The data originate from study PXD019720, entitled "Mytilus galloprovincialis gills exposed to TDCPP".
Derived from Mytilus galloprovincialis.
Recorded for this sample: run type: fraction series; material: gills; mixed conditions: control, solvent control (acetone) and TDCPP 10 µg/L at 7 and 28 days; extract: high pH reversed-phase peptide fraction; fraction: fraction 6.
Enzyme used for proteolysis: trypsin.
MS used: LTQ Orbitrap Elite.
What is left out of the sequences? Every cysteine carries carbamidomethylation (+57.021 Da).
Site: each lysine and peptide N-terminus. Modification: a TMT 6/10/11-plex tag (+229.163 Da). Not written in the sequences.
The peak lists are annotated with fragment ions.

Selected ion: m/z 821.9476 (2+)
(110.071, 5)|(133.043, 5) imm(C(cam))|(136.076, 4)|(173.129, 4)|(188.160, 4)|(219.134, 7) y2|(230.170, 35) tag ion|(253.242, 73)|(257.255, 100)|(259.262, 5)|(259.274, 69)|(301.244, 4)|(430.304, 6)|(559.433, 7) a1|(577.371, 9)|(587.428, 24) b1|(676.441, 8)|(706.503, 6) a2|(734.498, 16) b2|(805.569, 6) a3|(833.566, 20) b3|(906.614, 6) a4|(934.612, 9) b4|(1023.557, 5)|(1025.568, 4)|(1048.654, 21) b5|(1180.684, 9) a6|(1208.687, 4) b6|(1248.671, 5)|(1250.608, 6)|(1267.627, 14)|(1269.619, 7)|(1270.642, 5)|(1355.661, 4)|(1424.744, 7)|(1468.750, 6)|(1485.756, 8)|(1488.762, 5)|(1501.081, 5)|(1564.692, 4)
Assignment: KFVTNCTDSI, 0.99
PTMs: only the fixed ones
Theoretical neutral mass: 1641.8802 Da
Precursor error: +0.3 ppm
Share of listed intensity explained: 32%
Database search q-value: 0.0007
From protein: Adenylyl cyclase-associated protein (MGAL_10B040903, A0A8B6D2D4)
Residues: 379-388
Neutral mass: 1641.881 Da